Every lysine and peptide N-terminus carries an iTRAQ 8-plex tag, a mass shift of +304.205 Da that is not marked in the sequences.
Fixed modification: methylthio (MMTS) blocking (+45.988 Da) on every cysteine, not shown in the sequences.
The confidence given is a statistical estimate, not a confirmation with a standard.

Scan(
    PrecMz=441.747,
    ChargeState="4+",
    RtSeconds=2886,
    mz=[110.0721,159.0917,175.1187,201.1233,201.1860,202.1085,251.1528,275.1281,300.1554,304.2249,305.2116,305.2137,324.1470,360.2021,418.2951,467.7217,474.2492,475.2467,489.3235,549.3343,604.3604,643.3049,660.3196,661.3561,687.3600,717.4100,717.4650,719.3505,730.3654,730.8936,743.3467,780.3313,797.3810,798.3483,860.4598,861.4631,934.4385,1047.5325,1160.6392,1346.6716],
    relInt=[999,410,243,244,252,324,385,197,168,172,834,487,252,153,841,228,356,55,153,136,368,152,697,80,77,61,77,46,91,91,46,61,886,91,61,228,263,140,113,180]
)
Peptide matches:
  LADIIHHWNANR (99%)
Mods: only the fixed ones | Chemical formula: C72[13C]7H122N25[15N]O20 | Cleavages seen: 8 of 11 | Protein: Afadin (AFDN, P55196) | Residues: 13-24 | Protein's organism: Homo sapiens | Precursor neutral mass: 1762.959 Da | Order not fixed by the main ion series: A2-D3, W8-N9, A10-N11
Identified fragments:
110.0721  imm H
159.0917  imm W
175.1187  y1+
300.1554  internal ADI
305.2116  tag ion
324.1470  internal HW
360.2021  y3+
418.2951  b1+
467.7217  y7++
604.3604  b3+
660.3196  y5+
797.3810  y6+
934.4385  y7+
1047.5325  y8+
1346.6716  y11+

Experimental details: Organism(s): Homo sapiens. Experimental condition: strain: Calu-3; material: cells. Peptides were produced with trypsin as the protease. Measurements were performed with TripleTOF 5600 as the instrument.